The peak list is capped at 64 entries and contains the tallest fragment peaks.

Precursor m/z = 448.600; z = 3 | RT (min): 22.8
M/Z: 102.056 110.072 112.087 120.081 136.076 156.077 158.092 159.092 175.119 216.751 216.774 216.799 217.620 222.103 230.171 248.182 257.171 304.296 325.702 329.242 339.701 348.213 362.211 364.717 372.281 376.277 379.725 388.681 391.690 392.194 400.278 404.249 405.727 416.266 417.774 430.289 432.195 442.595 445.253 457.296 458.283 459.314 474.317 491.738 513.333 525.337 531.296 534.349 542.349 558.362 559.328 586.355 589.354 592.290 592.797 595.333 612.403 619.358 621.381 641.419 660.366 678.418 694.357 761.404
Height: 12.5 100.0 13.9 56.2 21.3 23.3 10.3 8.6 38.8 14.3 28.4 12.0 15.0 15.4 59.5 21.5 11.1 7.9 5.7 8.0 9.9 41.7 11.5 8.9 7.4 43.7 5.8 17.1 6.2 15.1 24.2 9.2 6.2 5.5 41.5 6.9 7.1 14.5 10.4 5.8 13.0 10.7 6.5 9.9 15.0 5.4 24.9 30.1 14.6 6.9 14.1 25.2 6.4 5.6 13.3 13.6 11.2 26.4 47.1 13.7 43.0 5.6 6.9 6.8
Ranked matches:
#1 [TMT6plex]-GLWHSSAK[TMT6plex] (0.95)
Mods: a TMT 6/10/11-plex tag on the N-terminus and a TMT 6/10/11-plex tag on K8 | Bonds covered: 5 of 7 | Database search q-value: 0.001 | Order not fixed by the main ion series: G1-L2, S6-A7
Matched peaks:
- imm(H), 110.072
- imm(W), 159.092
- tag ion, 230.171
- b4 2+, 362.211
- a2, 372.281
- y1, 376.277
- y5 2+, 379.725
- b2, 400.278
- b5 2+, 405.727
- y2-NH3, 430.289
- parent-H2O 3+, 442.595
- y3, 534.349
- a3, 558.362
- b3, 586.355
- y4, 621.381

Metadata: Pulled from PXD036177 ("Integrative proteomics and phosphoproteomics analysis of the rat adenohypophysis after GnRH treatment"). Sample from Rattus norvegicus. Conditions of this sample: material: adenohypophysis; multiplexed conditions: negative control and GnRH (gonadorelin) treated. Cleavage enzyme: trypsin. Precursors were fragmented using HCD; instrument: Q Exactive HF.